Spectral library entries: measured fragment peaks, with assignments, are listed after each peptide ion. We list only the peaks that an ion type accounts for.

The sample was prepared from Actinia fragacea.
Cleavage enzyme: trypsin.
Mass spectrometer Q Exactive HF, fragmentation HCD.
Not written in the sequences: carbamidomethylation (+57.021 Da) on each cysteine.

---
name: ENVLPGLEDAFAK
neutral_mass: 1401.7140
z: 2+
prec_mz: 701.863
MZ: [102.0546, 120.0803, 129.1016, 147.1121, 201.1225, 215.1380, 226.0808, 243.1329, 244.0914, 315.1642, 325.1489, 343.1590, 397.2048, 436.2519, 456.2419, 474.2422, 512.2311, 551.2762, 850.4266, 947.4766, 1060.5598]
intensity: [7, 14, 7, 6, 6, 5, 14, 4, 56, 4, 27, 53, 11, 7, 4, 12, 8, 5, 8, 100, 11]
annotation: ["a1", "immonium F", "y1-H2O", "y1", "y2-NH3", "internal LE-CO", "b2-H2O", "internal LE", "b2", "a3", "b3-H2O", "b3", "y7 2+", "y4", "b4", "y9 2+", "internal PGLED", "y5", "y8", "y9", "y10"]
Confidence: firm, 99%

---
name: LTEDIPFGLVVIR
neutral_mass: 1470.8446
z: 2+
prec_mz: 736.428
MZ: [120.0803, 175.1181, 187.1434, 197.1275, 201.1225, 215.1379, 229.1177, 231.0968, 245.0755, 245.1288, 326.1700, 346.1227, 358.1594, 387.2689, 415.2325, 431.2121, 441.1948, 450.7846, 459.2059, 486.3375, 514.3014, 544.2951, 554.2782, 572.2896, 656.4424, 803.5090, 883.5340, 900.5613, 1013.6472, 1128.6680, 1257.7196]
intensity: [5, 3, 6, 6, 3, 14, 2, 2, 5, 2, 3, 14, 2, 2, 2, 5, 5, 3, 20, 2, 2, 5, 2, 2, 3, 5, 2, 100, 6, 6, 6]
annotation: ["immonium F", "y1", "a2", "b2-H2O", "internal DI-CO", "b2", "internal DI", "internal TE", "internal ED", "internal PF", "b3-H2O", "internal TED", "internal EDI", "y3", "internal IPFG", "a4", "b4-H2O", "y8 2+", "b4", "y4", "internal PFGLV", "a5", "b5-H2O", "b5", "y6", "y7", "y8-NH3", "y8", "y9", "y10", "y11"]
Confidence: firm, 99%

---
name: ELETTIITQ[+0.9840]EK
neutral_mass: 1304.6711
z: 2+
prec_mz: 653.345
MZ: [102.0555, 129.1026, 147.1130, 185.0923, 203.1027, 213.0874, 215.1393, 225.1235, 231.0982, 243.1342, 258.1451, 276.1556, 354.1652, 387.1874, 506.2455, 619.3293, 732.4127, 833.4610, 934.5090, 1063.5522]
intensity: [46, 38, 28, 20, 15, 24, 100, 37, 20, 31, 15, 20, 13, 12, 48, 50, 25, 37, 36, 33]
annotation: ["a1", "y1-H2O", "y1", "internal TT-H2O", "internal TT", "internal ET-H2O", "a2", "b2-H2O", "internal ET", "b2", "y2-H2O", "y2", "b3-H2O", "y3-H2O", "y4", "y5", "y6", "y7", "y8", "y9"]
Confidence: firm, 98%

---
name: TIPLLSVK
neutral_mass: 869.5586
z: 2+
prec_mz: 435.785
MZ: [129.1018, 147.1120, 187.1432, 197.1275, 215.1379, 328.7188, 333.2115, 411.2570, 446.2948, 559.3787, 656.4300]
intensity: [19, 11, 100, 7, 14, 30, 11, 9, 16, 11, 51]
annotation: ["y1-H2O", "y1", "a2", "b2-H2O", "b2", "y6 2+", "y3", "internal PLLS", "y4", "y5", "y6"]
Confidence: firm, 99%